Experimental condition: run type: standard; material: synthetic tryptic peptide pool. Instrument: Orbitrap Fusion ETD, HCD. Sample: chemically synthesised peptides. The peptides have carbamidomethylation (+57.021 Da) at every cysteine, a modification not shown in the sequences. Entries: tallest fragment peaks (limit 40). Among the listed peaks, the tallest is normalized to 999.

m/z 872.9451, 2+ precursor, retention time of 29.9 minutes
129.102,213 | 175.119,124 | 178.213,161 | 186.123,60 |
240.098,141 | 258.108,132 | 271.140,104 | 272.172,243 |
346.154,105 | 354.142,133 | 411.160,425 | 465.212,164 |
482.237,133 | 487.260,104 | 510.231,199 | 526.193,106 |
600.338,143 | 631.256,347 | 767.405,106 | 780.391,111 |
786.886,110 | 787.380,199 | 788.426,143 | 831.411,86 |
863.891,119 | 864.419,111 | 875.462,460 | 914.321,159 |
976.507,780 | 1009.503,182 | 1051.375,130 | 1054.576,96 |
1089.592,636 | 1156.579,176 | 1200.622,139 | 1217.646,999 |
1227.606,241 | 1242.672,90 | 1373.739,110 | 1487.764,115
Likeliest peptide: EQNGVQLTSSTLTNPR - almost certain, 99%
Elemental formula: C71H121N23O28 | Calculated monoisotopic mass: 1743.8751 Da | Matched intensity: 58% | Cleavages seen: 10 of 15 | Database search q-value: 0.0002
Identified fragments:
y1 175.12
b2-H2O 240.10
b2 258.11
int. NGV 271.14
y2 272.17
b3-H2O 354.14
b4-H2O 411.16
y4 487.26
b5-H2O 510.23
y7 788.43
y8 875.46
y9 976.51
y10 1089.59
y11-NH3 1200.62
y11 1217.65
y13 1373.74